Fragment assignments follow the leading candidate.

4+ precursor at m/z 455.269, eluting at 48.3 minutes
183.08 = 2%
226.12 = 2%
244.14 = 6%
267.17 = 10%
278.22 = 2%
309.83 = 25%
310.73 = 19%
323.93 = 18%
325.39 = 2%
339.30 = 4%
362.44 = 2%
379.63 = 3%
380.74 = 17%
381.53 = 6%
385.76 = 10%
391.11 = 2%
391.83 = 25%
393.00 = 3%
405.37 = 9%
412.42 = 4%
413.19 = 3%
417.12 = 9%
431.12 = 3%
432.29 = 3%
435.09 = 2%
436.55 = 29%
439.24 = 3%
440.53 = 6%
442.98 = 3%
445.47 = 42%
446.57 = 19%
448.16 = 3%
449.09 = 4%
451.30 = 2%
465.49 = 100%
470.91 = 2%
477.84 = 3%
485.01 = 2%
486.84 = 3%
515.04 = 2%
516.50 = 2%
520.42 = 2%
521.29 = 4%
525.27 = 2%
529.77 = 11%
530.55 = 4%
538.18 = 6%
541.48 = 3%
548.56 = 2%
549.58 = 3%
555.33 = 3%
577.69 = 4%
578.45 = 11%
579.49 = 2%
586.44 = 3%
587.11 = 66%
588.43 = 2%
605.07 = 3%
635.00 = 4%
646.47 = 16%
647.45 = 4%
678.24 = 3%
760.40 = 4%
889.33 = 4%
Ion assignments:
451.30	y1
417.12	y5²⁺
465.49	y6²⁺
587.11	y8²⁺
391.83	y8³⁺
267.17	b2²⁺
760.40	b4
380.74	b4²⁺
889.33	b5
445.47	b5²⁺
323.93	b3²⁺ or y3-H2O²⁺
436.55	b5-H2O²⁺ or b1
529.77	y7²⁺ or b7²⁺
646.47	b3 or y3-H2O
Putative IDs:
* (tmtpro)-MPINEPAPGRK(tmtpro), probability 0.99
Elemental formula: C68[13C]14H138N18[15N]4O21S | Calculated mass: 1817.0479 Da | Matched intensity: 61% | Backbone bonds with an ion: 6 of 10 | From protein: 4-hydroxyphenylpyruvate dioxygenase (Hpd, P49429) | Residues: 238-248 | Taxon: Mus musculus | Residues whose order the peaks leave open: M1-P2, A7-R10

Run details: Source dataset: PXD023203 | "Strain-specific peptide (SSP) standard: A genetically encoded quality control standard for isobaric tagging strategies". Sample: Mus musculus. Recorded for this sample: material: liver; mixed channels: liver from 8 mouse strains (129S1/SvImJ, A/J, C57BL/6J, CAST/EiJ, NOD/ShiLtJ, NZO/HlLtJ, PWK/PhJ, WSB/EiJ). Digest: trypsin. Mass spectrometer Orbitrap Eclipse, fragmentation CID. Expect fragment mass errors of up to 0.5 m/z.